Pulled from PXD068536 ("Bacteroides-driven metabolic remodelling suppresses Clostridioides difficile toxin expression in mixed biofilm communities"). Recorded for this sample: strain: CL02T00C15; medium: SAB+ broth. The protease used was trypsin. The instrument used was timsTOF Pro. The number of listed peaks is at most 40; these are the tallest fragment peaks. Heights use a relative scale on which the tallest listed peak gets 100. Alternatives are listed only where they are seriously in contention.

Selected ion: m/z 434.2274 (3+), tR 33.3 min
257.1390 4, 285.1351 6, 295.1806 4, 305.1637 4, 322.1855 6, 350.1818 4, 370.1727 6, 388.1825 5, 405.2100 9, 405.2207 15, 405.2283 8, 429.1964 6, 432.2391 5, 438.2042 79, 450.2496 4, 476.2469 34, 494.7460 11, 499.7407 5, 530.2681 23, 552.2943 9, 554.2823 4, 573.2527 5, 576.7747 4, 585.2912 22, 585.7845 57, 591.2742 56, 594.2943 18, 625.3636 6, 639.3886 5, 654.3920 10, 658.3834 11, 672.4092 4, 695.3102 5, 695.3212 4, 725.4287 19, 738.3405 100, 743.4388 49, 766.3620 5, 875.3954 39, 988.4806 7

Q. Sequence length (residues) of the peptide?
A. The peptide has 11 residues.

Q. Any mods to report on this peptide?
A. Negative.

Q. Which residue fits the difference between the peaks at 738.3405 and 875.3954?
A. Gap: 137.0549 | Match: histidine (H) | Residue mass: 137.0589

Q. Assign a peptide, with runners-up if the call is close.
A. IQAIHFDATER
Assignment confidence: confident, 99%

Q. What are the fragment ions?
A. {"405.21": "y3", "476.25": "y4", "591.27": "y5", "738.34": "y6", "875.40": "y7", "438.20": "y7++", "988.48": "y8", "494.75": "y8++", "530.27": "y9++", "594.29": "y10++", "388.18": "y3-NH3", "429.20": "y7-H2O++", "585.29": "y10-H2O++", "585.78": "y10-NH3++", "257.14": "internal-HF-CO", "285.14": "internal-HF", "322.19": "internal-AIH", "450.25": "internal-QAIH"}

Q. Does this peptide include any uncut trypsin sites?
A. Missed sites: 0.

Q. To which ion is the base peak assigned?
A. m/z 738.3405 is due to y6, that is, the last 6 residues (FDATER), charge 1+.

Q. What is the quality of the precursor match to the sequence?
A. Calculated m/z 434.2263 implies an error of +2.5 ppm.